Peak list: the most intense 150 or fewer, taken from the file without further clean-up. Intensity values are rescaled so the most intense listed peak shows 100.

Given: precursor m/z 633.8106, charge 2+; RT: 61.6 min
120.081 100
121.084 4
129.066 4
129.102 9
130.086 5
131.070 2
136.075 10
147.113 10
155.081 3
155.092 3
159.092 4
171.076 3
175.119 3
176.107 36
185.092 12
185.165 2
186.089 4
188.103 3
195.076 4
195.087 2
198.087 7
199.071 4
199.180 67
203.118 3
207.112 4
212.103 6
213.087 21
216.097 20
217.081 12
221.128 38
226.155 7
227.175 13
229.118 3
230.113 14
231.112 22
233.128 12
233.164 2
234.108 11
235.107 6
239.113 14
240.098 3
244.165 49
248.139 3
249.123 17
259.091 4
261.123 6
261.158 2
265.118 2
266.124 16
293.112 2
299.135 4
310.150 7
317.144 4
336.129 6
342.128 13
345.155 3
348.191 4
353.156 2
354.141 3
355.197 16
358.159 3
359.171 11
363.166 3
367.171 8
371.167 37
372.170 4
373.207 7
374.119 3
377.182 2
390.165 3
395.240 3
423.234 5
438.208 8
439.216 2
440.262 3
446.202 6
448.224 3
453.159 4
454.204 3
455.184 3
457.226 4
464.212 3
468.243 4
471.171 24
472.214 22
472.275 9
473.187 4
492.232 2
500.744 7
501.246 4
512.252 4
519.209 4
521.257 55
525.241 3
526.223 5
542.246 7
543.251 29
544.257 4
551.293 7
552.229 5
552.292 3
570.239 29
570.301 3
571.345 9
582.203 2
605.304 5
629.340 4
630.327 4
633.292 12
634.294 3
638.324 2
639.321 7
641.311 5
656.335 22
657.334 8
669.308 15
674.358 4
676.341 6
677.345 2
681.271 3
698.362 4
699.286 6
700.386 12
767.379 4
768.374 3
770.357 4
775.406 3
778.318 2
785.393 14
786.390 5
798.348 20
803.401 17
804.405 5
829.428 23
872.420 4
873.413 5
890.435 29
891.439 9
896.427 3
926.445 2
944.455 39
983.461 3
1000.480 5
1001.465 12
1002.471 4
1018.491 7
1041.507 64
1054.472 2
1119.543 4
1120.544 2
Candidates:
#1 FTQSFLATHQS, probability 99%
Modified residues: none
Chemical formula: C57H83N15O18
Monoisotopic mass: 1265.6041 Da
Precursor mass error: +2.0 ppm
Intensity explained: 39%
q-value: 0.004
Source protein: ATP synthase subunit alpha, mitochondrial (ATPA, P26854)
Position in protein: 503-513
Taxon: Marchantia polymorpha
Neutral mass: 1265.607 Da
Order not fixed by the main ion series: Q10-S11
Interpreted peaks: F immonium at 120.081; a2 at 221.128; y3 at 371.167; y5 at 543.251; y8 at 890.435; y6 at 656.335; b2-H2O at 231.112; y4 at 472.214; y2-H2O at 216.097; b2 at 249.123; y7 at 803.401; y7-H2O at 785.393; y9-NH3 at 1001.465; y2-NH3 at 217.081; y2 at 234.108; b3-H2O at 359.171; y8 M+1 at 891.439; int ATHQ at 438.208; y6 M+1 at 657.334; int THQ at 367.171; y9-H2O++ at 500.744; y9 at 1018.491; int ATH at 310.150; b4-H2O at 446.202; y7-H2O M+1 at 786.390; int LATH at 423.234; y5-NH3 at 526.223; y7 M+1 at 804.405; y8-NH3 at 873.413; y9-H2O at 1000.480; int TQS at 317.144; y8-H2O at 872.420; y5 M+1 at 544.257; int TQS-H2O at 299.135; y10 at 1119.543; y9-NH3 M+1 at 1002.471; y9-H2O++ M+1 at 501.246; int SFL at 348.191; F immonium M+1 at 121.084; y3 M+1 at 372.170; y4-H2O at 454.204; y5-H2O at 525.241; int QSF-H2O at 345.155; int QSF at 363.166; y4-NH3 at 455.184; y3-NH3 at 354.141; b4 at 464.212; b3 at 377.182; y6-H2O at 638.324; y10 M+1 at 1120.544; y3-H2O at 353.156

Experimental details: Biological source: Marchantia polymorpha. Digest: trypsin. For these measurements the instrument was Orbitrap Exploris 480 and fragmentation was done by HCD.